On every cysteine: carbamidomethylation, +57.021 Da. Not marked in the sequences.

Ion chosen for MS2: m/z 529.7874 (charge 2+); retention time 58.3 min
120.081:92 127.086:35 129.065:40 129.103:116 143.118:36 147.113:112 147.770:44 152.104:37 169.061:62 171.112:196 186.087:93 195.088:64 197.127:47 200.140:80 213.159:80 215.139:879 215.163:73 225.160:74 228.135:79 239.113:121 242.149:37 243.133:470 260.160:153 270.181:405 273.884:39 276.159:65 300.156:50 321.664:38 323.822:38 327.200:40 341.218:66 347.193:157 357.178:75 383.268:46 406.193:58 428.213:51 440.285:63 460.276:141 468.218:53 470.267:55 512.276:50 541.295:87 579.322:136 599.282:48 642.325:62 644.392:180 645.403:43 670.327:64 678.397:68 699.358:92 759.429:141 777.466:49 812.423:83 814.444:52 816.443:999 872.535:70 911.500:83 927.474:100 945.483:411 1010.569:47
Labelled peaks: 129.103 -> y1-H2O, 147.113 -> y1, 215.139 -> a2, 243.133 -> b2, 276.159 -> y2, 300.156 -> b3, 347.193 -> y3, 357.178 -> int GDLA, 460.276 -> y4, 644.392 -> y6, 759.429 -> y7, 816.443 -> y8, 927.474 -> y9-H2O, 945.483 -> y9
Suggested sequence: LEGDLALAEK [0.99]
Modifications: none
Chemical formula: C46H79N11O17
Calculated mass: 1057.5655 Da
Mass error: -5.0 ppm
Explained intensity: 53%
Backbone bonds with an ion: 8 of 9
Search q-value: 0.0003
From protein: Protein AHNAK2 isoform X2 (Ahnak2, A0A9J7FZR3)
Neutral mass: 1057.560 Da
Residues the ladder does not order: L5-A6

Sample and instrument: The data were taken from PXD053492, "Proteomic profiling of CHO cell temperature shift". This one is from Cricetulus griseus. Sample conditions: strain: CHO-K1 (monoclonal antibody producing); material: cells; medium: SFM-II; treatment: 37 °C (no shift). The enzyme used for digestion was trypsin. Acquisition details: instrument Orbitrap Eclipse, fragmentation HCD.